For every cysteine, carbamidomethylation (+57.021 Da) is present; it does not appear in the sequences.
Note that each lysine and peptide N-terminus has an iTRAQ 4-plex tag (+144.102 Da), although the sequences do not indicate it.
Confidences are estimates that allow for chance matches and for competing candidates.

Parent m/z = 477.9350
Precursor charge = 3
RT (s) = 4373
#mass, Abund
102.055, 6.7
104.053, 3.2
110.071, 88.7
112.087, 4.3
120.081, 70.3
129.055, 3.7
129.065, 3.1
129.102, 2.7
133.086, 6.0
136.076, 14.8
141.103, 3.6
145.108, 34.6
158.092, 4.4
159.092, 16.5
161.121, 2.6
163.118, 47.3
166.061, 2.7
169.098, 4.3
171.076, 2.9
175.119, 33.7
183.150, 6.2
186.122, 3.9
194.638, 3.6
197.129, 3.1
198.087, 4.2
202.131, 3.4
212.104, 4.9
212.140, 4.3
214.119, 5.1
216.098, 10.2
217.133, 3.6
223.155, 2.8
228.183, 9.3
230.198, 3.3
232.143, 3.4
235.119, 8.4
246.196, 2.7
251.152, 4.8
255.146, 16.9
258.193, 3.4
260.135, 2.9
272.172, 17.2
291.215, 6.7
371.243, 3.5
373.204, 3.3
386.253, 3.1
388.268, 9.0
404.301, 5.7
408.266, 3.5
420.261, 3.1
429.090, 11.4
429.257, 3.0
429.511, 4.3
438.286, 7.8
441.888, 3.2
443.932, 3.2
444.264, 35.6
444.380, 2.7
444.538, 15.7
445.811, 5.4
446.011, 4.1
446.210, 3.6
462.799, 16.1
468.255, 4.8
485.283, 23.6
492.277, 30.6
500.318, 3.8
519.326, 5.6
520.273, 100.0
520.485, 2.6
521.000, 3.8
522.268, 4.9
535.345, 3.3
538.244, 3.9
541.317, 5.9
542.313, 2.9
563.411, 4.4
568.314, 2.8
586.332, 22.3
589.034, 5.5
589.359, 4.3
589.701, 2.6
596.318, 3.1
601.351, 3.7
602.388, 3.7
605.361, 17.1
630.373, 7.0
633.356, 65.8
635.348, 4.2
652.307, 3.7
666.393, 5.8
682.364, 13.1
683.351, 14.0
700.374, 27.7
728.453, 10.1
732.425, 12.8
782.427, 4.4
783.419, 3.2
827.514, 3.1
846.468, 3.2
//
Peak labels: 175.12 y1 +R | 272.17 y2 +P | 371.24 y3 +V | 186.12 y3++ | 485.28 y4 +N | 586.33 y5 +T | 700.37 y6 +N | 373.20 b2 +PM | 520.27 b3 +F | 633.36 b4 +I | 732.43 b5 +V | 846.47 b6 +N | 158.09 y1-NH3 | 255.15 y2-NH3 | 468.26 y4-NH3 | 682.36 y6-H2O | 683.35 y6-NH3 | 492.28 a3 | 605.36 a4 | 197.13 int(VP) | 198.09 int(NT-H2O) | 214.12 int(VN) | 216.10 int(NT) | 104.05 M immonium | 112.09 R-NH3 immonium | 120.08 F immonium | 145.11 intact tag
Peptide: PMFIVNTNVPR
Probability correct: 99%
Modified residues: only the fixed ones; Elemental formula: C62[13C]3H106N17[15N]O16S; Calculated monoisotopic mass: 1430.7826 Da; Source protein: Macrophage migration inhibitory factor (MIF, P14174); Organism: Homo sapiens; Residues whose order the peaks leave open: P1-M2

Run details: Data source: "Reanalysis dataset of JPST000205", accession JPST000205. Sample: Homo sapiens. The sample: strain: HCT116; material: cells; health: colorectal cancer; itraq mix: metastatic clone (116, 117) vs non-metastatic parent clone (114, 115). Enzyme used for proteolysis: trypsin. The spectra were recorded on LTQ Orbitrap Velos.